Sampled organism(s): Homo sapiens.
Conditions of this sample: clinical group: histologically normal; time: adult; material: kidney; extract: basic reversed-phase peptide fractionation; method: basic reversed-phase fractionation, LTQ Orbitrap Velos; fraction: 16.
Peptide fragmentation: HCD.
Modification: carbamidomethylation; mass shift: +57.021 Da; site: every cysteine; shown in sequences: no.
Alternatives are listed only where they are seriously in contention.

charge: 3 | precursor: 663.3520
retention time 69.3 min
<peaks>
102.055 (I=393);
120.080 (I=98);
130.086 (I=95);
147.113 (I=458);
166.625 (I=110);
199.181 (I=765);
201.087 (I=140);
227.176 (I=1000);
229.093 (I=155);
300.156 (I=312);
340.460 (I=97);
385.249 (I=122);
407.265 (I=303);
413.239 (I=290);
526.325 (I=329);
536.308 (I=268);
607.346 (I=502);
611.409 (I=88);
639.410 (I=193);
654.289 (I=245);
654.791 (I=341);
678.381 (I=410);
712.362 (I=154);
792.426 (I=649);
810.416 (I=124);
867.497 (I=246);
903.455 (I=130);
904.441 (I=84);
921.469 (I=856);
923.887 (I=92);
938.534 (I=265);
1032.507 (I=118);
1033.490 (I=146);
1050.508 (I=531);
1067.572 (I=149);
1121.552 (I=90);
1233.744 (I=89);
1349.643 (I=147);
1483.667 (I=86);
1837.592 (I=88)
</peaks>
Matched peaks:
imm. E: 102.06
imm. F: 120.08
y1-NH3: 130.09
y1: 147.11
a2: 199.18
int AE: 201.09
b2: 227.18
int GGN: 229.09
int IGE: 300.16
y3: 407.27
int LIGE: 413.24
b5: 526.33
y4: 536.31
y5: 607.35
a6: 611.41
b6: 639.41
y6: 678.38
y7: 792.43
b9: 867.50
y8-H2O: 903.46
y8-NH3: 904.44
y8: 921.47
b10: 938.53
y9-H2O: 1032.51
y9-NH3: 1033.49
y9: 1050.51
b11: 1067.57
y10: 1121.55
y13: 1349.64
Possible peptides:
1. ILIGEIGGNAEENAAEFLK, 99%
Mods: none; Molecular formula: C88H142N22O30; Error: +4.0 ppm; Explained intensity: 86%; Bond coverage: 12 of 18; Precursor neutral mass: 1987.034 Da